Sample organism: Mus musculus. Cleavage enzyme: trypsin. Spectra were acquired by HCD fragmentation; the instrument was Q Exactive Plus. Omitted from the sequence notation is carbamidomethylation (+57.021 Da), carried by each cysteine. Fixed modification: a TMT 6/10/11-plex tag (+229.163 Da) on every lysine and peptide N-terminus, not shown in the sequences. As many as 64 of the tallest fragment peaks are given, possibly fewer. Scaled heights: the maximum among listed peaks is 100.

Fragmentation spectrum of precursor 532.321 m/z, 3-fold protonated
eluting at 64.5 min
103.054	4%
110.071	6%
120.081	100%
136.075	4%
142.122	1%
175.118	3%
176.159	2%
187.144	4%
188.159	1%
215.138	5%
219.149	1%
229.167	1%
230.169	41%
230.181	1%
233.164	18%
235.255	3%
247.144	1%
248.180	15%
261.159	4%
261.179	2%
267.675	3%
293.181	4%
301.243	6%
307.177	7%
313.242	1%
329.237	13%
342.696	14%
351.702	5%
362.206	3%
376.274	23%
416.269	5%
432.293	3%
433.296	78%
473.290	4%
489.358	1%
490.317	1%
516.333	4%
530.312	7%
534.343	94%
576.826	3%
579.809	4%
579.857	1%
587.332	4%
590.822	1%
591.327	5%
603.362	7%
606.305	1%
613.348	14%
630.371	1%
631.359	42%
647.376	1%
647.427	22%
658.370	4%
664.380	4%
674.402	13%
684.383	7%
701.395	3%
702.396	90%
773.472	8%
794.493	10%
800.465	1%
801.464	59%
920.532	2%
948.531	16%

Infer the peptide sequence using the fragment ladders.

Neutral mass 1593.941 Da (precursor m/z 532.321, 3+).

y series | from C-terminus | start H2O + H+ (19.018):
y1 376.274: +357.256 = K(+229.16)
y2 433.296: +57.022 = G
y3 534.343: +101.047 = T
y4 647.427: +113.084 = L/I
y5 794.493: +147.066 = F
Subtract the last y ion from the whole peptide (MH+): 800.46 = residues left unassigned

b series | from N-terminus | start H+ (1.007):
b1 329.237: +328.230 = V with the terminal +229.16
b2 416.269: +87.032 = S
b3 473.290: +57.021 = G
b4 530.312: +57.022 = G
b5 631.359: +101.047 = T
b6 702.396: +71.037 = A
b7 801.464: +99.068 = V
b8 948.531: +147.067 = F

The match is VSGGTAVFITGK (calculated mass 1593.950 Da). Caveat: nothing in these steps tells L from I.

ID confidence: confident
Fragment annotation: 120.08: imm F, 187.14: internal IT-CO, 215.14: internal IT, 219.15: internal VF-CO, 230.17: tag ion, 233.16: internal FI-CO, 247.14: internal VF, 261.16: internal FI, 267.68: y3²⁺, 301.24: a1, 329.24: b1, 362.21: internal FIT, 376.27: y1, 416.27: b2, 433.30: y2, 473.29: b3, 516.33: y3-H2O, 530.31: b4, 534.34: y3, 603.36: a5, 613.35: b5-H2O, 631.36: b5, 647.43: y4, 674.40: a6, 684.38: b6-H2O, 702.40: b6, 773.47: a7, 794.49: y5, 801.46: b7, 920.53: a8, 948.53: b8